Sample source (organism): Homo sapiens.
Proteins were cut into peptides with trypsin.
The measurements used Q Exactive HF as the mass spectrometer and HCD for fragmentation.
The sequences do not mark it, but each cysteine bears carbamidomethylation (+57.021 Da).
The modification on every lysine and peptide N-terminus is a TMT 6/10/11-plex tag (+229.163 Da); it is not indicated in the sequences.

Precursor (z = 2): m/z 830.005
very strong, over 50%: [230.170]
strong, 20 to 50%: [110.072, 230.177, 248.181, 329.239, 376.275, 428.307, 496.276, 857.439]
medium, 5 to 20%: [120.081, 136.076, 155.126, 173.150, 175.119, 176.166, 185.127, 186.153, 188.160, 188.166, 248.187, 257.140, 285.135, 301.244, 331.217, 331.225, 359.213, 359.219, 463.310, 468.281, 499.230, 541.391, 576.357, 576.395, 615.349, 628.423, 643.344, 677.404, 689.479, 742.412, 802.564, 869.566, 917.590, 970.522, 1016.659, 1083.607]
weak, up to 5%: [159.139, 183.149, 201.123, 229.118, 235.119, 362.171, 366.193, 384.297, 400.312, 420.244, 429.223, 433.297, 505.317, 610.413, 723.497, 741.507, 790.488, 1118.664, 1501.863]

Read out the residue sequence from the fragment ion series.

The precursor has m/z 830.005 and charge 2+, which gives a neutral mass of 1657.995 Da.

y ladder from the C-terminus, baseline water + proton = 19.018:
y1 376.275: +357.257 = K(+229.16)
y2 463.310: +87.035 = S
y3 576.395: +113.085 = L/I
y4 689.479: +113.084 = L/I
y5 802.564: +113.085 = L/I
Final y -> MH+: 856.44 = a gap, left open

b-ion series, N-terminus onward, starting at 1.007 (a proton):
b1 359.213: +358.206 = E with the terminal +229.16
b? 857.439: +498.226 = a gap, left open
b? 970.522: +113.083 = L/I
b? 1083.607: +113.085 = L/I
Going from the last b ion to the whole peptide (MH+ minus water): 557.39 = a gap, left open

Together the steps give E[gap 498.226]LLLSK, with each open stretch written as its mass. L = Leu or Ile.

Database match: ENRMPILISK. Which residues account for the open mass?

NRMP weighs 498.237, for the gap of 498.226.
Peptide mass: 1657.995 Da (calculated).

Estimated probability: 0.98
Ion assignments: 230.170 tag ion; 331.217 a1; 359.213 b1; 376.275 y1; 429.223 b5^2; 463.310 y2; 576.395 y3; 689.479 y4; 802.564 y5; 857.439 b5; 970.522 b6; 1083.607 b7
Probable second peptide in the scan: VVISLQLTAEK (2+, m/z 830.03): 428.307 b2; 505.317 y2; 541.391 b3; 576.357 y3; 628.423 b4; 677.404 y4; 741.507 b5; 790.488 y5; 869.566 b6; 1118.664 y8